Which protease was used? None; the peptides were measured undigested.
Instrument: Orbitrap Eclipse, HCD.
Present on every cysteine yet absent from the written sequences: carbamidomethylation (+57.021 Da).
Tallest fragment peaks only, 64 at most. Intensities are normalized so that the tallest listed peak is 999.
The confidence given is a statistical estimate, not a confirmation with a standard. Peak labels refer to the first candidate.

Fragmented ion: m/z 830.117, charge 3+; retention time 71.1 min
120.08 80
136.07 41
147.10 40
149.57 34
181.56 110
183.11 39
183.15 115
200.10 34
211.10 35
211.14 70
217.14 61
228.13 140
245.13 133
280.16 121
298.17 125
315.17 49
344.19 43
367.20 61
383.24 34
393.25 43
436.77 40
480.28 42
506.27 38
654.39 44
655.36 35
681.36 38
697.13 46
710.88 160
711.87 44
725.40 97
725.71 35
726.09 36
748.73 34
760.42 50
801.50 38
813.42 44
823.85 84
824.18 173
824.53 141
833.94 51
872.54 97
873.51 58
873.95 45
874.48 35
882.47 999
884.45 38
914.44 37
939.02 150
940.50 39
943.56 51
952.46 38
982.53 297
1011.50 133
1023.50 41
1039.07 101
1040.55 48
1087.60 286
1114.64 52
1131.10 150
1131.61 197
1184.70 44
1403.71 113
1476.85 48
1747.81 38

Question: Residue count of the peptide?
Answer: It contains 23 residues.

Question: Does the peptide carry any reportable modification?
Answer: No, nothing to report.

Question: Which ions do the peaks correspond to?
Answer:
mz,ion
882.47,y16^2
982.53,y18^2
1087.60,y20^2
710.88,y13^2
1131.10,y21^2
939.02,y17^2
228.13,b2
1011.50,y9
245.13,int. PF
298.17,int. SPL
280.16,int. SPL-18
183.15,int. PL-28
1403.71,y13-17
1039.07,y19^2
725.40,y20^3
120.08,F immonium
211.14,int. PL
217.14,int. PF-28
833.94,y15^2
760.42,y14^2
315.17,b3
1040.55,b20^2
873.95,y16-17^2
914.44,y8
211.10,b2-17

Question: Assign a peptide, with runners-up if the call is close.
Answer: LNSPLSLPFVPGRVPPSSFSRFS (very strong, 99%)